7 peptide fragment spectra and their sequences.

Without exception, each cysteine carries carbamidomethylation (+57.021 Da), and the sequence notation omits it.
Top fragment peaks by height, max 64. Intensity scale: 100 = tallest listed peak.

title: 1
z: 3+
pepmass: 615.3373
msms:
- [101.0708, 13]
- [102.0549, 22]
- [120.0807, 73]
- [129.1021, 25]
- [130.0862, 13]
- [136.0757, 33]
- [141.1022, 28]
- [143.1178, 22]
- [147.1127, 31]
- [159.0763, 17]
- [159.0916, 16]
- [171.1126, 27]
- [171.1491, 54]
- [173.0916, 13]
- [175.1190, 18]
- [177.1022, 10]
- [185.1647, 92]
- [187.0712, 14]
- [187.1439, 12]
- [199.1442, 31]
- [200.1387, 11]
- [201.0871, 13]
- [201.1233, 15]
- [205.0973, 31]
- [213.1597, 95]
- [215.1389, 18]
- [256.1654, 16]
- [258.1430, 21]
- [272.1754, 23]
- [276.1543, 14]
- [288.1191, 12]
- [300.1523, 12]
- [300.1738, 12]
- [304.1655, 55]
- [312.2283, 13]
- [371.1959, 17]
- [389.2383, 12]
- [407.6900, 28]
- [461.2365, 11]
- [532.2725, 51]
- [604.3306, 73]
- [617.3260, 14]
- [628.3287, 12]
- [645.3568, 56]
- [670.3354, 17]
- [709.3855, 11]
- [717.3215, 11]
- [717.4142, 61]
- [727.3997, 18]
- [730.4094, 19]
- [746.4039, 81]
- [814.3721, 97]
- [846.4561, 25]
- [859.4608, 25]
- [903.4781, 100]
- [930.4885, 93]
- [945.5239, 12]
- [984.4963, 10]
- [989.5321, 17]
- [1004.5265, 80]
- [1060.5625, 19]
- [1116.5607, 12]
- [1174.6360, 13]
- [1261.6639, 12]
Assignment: VIVAEASGLTGEISQLEK
Confidence: near certain
Precursor mass error: -2.1 ppm
Intensity explained: 39%
What each peak is: y8 903.4781, b2 213.1597, a2 185.1647, y9 1004.5265, y5 604.3306, y6 717.4142, y1 147.1127, y7 846.4561, y1-H2O 129.1021, immonium E 102.0549, y2-H2O 258.1430, b8 727.3997, y2 276.1543, y1-NH3 130.0862, immonium Q 101.0708, y11 1174.6360, b3 312.2283, y3 389.2383, EAS internal 288.1191, y12 1261.6639, b8-H2O 709.3855

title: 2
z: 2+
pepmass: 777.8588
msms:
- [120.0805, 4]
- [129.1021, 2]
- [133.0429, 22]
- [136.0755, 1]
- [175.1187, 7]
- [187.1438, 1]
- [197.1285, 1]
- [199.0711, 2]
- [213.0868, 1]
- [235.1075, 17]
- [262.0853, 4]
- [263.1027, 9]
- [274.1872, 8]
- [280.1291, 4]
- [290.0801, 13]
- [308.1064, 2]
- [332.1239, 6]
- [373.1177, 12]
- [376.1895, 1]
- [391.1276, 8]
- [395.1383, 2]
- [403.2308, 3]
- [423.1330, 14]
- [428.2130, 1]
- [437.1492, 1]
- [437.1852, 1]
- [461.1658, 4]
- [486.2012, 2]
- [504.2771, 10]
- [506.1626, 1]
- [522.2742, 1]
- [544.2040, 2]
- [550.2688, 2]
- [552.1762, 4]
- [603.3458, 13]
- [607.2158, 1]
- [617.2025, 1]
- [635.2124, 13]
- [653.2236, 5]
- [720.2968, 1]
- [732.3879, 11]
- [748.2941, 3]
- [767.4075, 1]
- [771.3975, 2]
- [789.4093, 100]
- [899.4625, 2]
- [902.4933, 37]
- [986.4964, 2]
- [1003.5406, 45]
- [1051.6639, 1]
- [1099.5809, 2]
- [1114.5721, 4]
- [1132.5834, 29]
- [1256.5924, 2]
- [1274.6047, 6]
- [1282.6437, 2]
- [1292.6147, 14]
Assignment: DFCETIGEVTEVR
Confidence: near certain
Precursor mass error: -0.1 ppm
Intensity explained: 89%
What each peak is: y7 789.4093, y9 1003.5406, y8 902.4933, y10 1132.5834, immonium C(cam) 133.0429, a2 235.1075, y11 1292.6147, b3 423.1330, y5 603.3458, b5-H2O 635.2124, CE internal 290.0801, CET-H2O internal 373.1177, y6 732.3879, y4 504.2771, b2 263.1027, CET internal 391.1276, y2 274.1872, y1 175.1187, y11-H2O 1274.6047, b5 653.2236, y10-H2O 1114.5721, b4 552.1762, immonium F 120.0805, CE-CO internal 262.0853, y3 403.2308, b6-H2O 748.2941, y7-H2O 771.3975, a3 395.1383, FC internal 308.1064, FCE internal 437.1492

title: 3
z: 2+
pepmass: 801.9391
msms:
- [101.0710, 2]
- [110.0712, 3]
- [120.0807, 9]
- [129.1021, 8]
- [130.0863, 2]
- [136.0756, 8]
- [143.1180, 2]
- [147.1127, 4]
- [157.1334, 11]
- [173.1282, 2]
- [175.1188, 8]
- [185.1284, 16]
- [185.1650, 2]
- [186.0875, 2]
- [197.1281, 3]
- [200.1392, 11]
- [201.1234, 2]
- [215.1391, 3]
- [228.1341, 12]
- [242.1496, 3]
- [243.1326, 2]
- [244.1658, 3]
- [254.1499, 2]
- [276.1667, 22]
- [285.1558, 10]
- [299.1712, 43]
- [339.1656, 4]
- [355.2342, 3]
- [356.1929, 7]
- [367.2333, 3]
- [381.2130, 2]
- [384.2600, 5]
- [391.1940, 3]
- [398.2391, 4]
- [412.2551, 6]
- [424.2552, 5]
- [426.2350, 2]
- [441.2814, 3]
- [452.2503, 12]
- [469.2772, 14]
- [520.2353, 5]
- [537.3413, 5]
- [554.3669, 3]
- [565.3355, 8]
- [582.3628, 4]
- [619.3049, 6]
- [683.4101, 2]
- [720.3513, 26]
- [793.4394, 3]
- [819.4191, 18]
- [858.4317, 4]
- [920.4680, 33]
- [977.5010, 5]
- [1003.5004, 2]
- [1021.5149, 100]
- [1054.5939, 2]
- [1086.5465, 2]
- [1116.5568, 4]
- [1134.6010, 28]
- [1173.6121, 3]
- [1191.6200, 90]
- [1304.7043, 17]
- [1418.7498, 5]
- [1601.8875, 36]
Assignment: ALNLGITTVTVEDTR
Confidence: near certain
Precursor mass error: +0.7 ppm
Intensity explained: 79%
What each peak is: y9 1021.5149, y11 1191.6200, b3 299.1712, y8 920.4680, y10 1134.6010, y6 720.3513, y2 276.1667, y7 819.4191, y12 1304.7043, b2 185.1284, b5 469.2772, LN internal 228.1341, b5-NH3 452.2503, LN-CO internal 200.1392, a2 157.1334, NLG internal 285.1558, y1 175.1188, b6-NH3 565.3355, b4 412.2551, y5 619.3049, y4 520.2353, a4 384.2600, y13 1418.7498, b6 582.3628, LNLG internal 398.2391, a6 554.3669, a5 441.2814, y11-H2O 1173.6121, IT internal 215.1391, y3 391.1940, IT-H2O internal 197.1281, TV-CO internal 173.1282, y9-H2O 1003.5004, TV internal 201.1234, b7 683.4101

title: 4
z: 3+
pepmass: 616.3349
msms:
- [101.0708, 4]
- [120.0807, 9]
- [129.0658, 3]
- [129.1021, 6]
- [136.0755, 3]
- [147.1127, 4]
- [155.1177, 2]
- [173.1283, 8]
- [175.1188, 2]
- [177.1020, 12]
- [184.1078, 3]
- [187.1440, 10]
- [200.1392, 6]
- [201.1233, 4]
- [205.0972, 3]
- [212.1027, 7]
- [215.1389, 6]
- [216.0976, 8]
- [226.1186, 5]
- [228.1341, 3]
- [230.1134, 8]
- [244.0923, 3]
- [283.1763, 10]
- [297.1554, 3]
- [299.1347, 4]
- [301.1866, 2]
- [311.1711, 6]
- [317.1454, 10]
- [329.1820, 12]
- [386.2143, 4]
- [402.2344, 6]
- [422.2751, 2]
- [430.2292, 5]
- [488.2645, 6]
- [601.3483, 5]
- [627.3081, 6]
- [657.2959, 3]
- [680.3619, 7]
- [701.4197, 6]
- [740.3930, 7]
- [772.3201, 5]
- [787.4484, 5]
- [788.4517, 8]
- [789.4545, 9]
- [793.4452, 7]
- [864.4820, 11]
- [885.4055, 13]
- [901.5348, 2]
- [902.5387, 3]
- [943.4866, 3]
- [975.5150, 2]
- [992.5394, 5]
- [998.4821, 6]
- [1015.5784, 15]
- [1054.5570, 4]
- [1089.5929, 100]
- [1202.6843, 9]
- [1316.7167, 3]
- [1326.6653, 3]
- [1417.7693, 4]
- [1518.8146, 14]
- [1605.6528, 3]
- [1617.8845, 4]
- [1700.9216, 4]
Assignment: AGTVTTNIPQAIEEFKK
Confidence: near certain
Precursor mass error: -0.4 ppm
Intensity explained: 69%
What each peak is: y9 1089.5929, y13 1518.8146, b4 329.1820, y7 864.4820, TTN internal 317.1454, immonium F 120.0807, y10 1202.6843, TN internal 216.0976, TV-CO internal 173.1283, b3 230.1134, b3-H2O 212.1027, y6 793.4452, y5 680.3619, b8-H2O 740.3930, b4-H2O 311.1711, b7-H2O 627.3081, y8-NH3++ 488.2645, NI-CO internal 200.1392, a5 402.2344, y1-H2O 129.1021, PQ internal 226.1186, b5 430.2292, y8 992.5394, b11 1054.5570, TV internal 201.1233, y12 1417.7693, a2 101.0708, y15-H2O 1700.9216, y14 1617.8845, TTN-H2O internal 299.1347, y1 147.1127, PQA internal 297.1554, y11 1316.7167, NI internal 228.1341, b2 129.0658, y3 422.2751, y8-NH3 975.5150, a4 301.1866

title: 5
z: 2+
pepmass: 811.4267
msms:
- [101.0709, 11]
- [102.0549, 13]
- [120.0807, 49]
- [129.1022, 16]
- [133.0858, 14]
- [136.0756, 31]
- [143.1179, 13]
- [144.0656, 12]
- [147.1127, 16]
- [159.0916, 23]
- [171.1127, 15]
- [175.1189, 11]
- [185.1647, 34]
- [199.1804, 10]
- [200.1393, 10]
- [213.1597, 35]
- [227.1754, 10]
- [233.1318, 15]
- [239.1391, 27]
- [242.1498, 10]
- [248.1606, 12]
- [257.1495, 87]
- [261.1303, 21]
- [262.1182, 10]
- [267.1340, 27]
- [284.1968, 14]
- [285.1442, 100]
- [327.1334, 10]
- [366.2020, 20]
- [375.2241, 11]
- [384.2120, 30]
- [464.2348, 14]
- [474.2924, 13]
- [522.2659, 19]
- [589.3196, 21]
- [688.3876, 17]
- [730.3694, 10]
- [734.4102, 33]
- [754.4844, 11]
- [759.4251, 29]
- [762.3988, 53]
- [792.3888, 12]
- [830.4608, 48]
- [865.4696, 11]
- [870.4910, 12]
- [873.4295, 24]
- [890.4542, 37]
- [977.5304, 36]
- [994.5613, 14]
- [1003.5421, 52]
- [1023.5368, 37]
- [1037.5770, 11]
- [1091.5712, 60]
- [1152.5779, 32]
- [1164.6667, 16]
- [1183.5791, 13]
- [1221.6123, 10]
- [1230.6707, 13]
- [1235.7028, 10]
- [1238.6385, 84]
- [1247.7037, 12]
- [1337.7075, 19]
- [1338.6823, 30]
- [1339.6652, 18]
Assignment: GLIWESAYALLEEK
Confidence: very likely
Precursor mass error: -0.7 ppm
Intensity explained: 14%
What each peak is: y9 1023.5368, y10 1152.5779, immonium Y 136.0756, immonium W 159.0916, y1 147.1127, y1-H2O 129.1022, b2 171.1127, b3 284.1968, a2 143.1179, immonium E 102.0549, y7 865.4696

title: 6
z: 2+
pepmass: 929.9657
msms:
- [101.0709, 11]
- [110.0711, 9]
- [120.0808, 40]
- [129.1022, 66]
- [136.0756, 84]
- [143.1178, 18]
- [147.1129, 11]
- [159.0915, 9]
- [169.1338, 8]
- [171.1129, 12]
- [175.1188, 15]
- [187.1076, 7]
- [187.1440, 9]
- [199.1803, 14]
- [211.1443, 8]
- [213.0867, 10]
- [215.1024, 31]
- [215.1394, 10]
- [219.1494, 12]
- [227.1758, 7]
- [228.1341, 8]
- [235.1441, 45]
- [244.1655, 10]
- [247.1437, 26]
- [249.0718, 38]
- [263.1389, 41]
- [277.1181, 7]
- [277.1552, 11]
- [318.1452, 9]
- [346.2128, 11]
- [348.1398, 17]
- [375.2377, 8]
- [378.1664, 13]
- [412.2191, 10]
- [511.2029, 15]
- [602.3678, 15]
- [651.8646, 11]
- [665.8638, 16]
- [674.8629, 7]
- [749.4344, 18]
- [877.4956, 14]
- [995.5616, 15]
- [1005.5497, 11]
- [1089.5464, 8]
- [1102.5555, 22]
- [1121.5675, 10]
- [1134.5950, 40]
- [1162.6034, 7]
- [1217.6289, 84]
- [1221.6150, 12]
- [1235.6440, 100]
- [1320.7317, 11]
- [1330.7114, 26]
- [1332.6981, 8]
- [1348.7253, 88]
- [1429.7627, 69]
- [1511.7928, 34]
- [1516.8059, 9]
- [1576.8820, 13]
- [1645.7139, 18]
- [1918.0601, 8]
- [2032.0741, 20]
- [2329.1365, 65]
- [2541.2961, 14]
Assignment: KVFGGLFQQETIYVDD
Confidence: near certain
Precursor mass error: +1.1 ppm
Intensity explained: 65%
What each peak is: b11 1235.6440, b12 1348.7253, b11-H2O 1217.6289, immonium Y 136.0756, YV-CO internal 235.1441, YV internal 263.1389, immonium F 120.0808, b10 1134.5950, y2 249.0718, b13 1511.7928, VD internal 215.1024, b12-H2O 1330.7114, VF internal 247.1437, GL-CO internal 143.1178, b7 749.4344, y3 348.1398, b12-H2O++ 665.8638, y4 511.2029, b6 602.3678, b8 877.4956, YVD internal 378.1664, GL internal 171.1129, VF-CO internal 219.1494, a12 1320.7317, b9 1005.5497, immonium Q 101.0709, IY internal 277.1552, TI internal 215.1394, TI-CO internal 187.1440, b3 375.2377, b2-NH3 211.1443, GGL internal 228.1341, VD-CO internal 187.1076, b12++ 674.8629

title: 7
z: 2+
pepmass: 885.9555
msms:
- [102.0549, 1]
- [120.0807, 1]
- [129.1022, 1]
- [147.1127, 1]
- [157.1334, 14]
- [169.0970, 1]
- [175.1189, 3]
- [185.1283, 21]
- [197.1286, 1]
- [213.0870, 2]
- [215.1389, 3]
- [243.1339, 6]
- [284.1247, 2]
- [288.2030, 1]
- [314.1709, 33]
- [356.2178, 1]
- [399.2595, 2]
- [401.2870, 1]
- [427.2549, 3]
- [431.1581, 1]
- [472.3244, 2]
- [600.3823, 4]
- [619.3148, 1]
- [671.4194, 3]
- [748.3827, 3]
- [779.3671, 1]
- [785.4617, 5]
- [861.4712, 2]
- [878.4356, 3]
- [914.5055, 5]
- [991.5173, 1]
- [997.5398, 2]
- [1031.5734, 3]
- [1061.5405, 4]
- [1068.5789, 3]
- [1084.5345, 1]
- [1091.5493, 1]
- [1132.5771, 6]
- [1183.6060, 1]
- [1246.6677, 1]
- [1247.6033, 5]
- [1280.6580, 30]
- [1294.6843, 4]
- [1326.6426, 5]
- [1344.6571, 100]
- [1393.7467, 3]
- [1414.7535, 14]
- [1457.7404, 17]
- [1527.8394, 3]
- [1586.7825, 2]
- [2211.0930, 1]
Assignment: AIELPDAM(ox)ENAGAALIR
Confidence: near certain
Precursor mass error: -1.0 ppm
Intensity explained: 86%
What each peak is: y13 1344.6571, b3 314.1709, y13-CH4SO 1280.6580, b2 185.1283, y14 1457.7404, a2 157.1334, IE internal 243.1339, y11 1132.5771, y13-H2O 1326.6426, y9 914.5055, y12 1247.6033, y8 785.4617, y10 1061.5405, y6 600.3823, y1 175.1189, b4 427.2549, y14-CH4SO 1393.7467, y7 671.4194, y11-CH4SO 1068.5789, IE-CO internal 215.1389, y10-CH4SO 997.5398, PDA internal 284.1247, y4 472.3244, a4 399.2595, PD internal 213.0870, y15 1586.7825, IEL internal 356.2178, y3 401.2870, immonium E 102.0549, y12-CH4SO 1183.6060, y2 288.2030, PDAM(ox) internal 431.1581

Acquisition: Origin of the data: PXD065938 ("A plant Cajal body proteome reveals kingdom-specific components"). Material from Nicotiana benthamiana was analysed. Protease: trypsin. The software merged each recognised isotope cluster into one peak at charge 1.